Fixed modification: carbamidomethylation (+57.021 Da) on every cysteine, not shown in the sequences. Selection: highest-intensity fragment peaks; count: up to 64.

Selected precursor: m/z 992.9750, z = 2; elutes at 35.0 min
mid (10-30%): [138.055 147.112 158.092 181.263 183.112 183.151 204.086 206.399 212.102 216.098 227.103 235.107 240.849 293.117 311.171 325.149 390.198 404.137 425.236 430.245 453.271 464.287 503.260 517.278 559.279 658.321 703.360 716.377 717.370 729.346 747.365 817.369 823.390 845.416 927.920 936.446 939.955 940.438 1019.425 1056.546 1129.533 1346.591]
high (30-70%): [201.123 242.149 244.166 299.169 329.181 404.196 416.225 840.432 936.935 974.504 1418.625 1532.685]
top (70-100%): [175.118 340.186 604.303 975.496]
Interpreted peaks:
175.118  y1+ +R
416.225  y4+ +PSG
503.260  y5+ +S
604.303  y6+ +T
703.360  y7+ +V
840.432  y8+ +H
1129.533  y11+ +MSA
1418.625  y14+ +SSD
1532.685  y15+ +N
823.390  y16++ +I
936.446  y18++ +PE
340.186  b3+ +IPE
453.271  b4+ +I
158.092  y1-NH3+
927.920  y18-NH3++
183.151  a2+
First choice: IPEINSSDMSAHVTSPSGR
Probability: 0.99
Competing matches: none close
PTMs: none
Elemental formula: C81H133N25O31S
Share of listed intensity explained: 35%
Bonds covered: 11 of 18
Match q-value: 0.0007
From protein: Filamin-B (FLNB, O75369)
Organism: Homo sapiens
Observed mass: 1983.935 Da
Order taken from the database: P2-E3, S6-D8, M9-A11, P16-G18

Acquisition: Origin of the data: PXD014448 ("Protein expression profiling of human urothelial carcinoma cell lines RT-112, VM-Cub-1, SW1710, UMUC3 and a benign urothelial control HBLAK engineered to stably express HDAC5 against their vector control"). The origin of the sample is Homo sapiens. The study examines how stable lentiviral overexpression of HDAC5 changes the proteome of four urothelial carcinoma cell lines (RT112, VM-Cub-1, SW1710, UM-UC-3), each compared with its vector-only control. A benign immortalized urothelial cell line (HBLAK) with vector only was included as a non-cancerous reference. Sample details: strain: RT-112; material: cultured cells; genotype: HDAC5 overexpression (lentiviral); health: urothelial carcinoma; medium: DMEM GlutaMAX with 10% fetal calf serum. The proteins had been digested by trypsin. Spectra were recorded on Q Exactive using HCD fragmentation.